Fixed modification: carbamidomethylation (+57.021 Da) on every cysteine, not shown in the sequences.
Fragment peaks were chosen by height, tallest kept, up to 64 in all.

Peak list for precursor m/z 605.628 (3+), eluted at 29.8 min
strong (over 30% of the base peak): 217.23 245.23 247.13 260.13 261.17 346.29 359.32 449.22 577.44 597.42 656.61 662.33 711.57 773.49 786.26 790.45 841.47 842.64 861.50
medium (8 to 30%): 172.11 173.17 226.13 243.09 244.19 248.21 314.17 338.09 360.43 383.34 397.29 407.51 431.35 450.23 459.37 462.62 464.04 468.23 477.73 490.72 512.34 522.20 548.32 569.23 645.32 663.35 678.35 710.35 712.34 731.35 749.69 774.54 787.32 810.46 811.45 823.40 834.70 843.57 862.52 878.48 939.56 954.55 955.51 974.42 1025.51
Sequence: MLMQHAELAQNVGMNK - 99%
Explained intensity: 44%; Bond coverage: 9 of 15; Measured neutral mass: 1813.862 Da; Order not fixed by the main ion series: M1-L2, M3-Q4, H5-E7, G13-M14, N15-K16
Matched peaks: 217.23 [a(2)], 244.19 [y(2)-NH3], 245.23 [b(2)], 261.17 [y(2)], 431.35 [y(8)^2 or y(4)-H2O], 449.22 [y(4)], 450.23 [y(4) 13C], 477.73 [b(8)^2], 548.32 [y(5)], 577.44 [b(10)^2], 645.32 [y(6)-NH3], 656.61 [y(12)^2], 662.33 [y(6)], 663.35 [y(6) 13C], 786.26 [y(14)^2], 790.45 [y(7)], 823.40 [b(7)-H2O], 841.47 [b(7)], 861.50 [y(8)], 862.52 [y(8) 13C], 954.55 [b(8)], 955.51 [b(8) 13C], 974.42 [y(9)], 1025.51 [b(9)]

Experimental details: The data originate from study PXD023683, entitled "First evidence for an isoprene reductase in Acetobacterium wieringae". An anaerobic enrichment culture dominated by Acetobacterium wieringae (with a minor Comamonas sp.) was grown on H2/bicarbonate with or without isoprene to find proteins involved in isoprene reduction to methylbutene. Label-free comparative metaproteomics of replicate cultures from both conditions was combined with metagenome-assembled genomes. Experimental condition: organism: enrichment culture (Acetobacterium wieringae and Comamonas sp.); material: cells; medium: H2/bicarbonate minimal medium; treatment: isoprene; time: 10 days. Protease: trypsin. Spectra were acquired by HCD fragmentation; the instrument was Orbitrap Fusion Lumos. Low-resolution MS/MS; allow 0.5 m/z on fragment masses.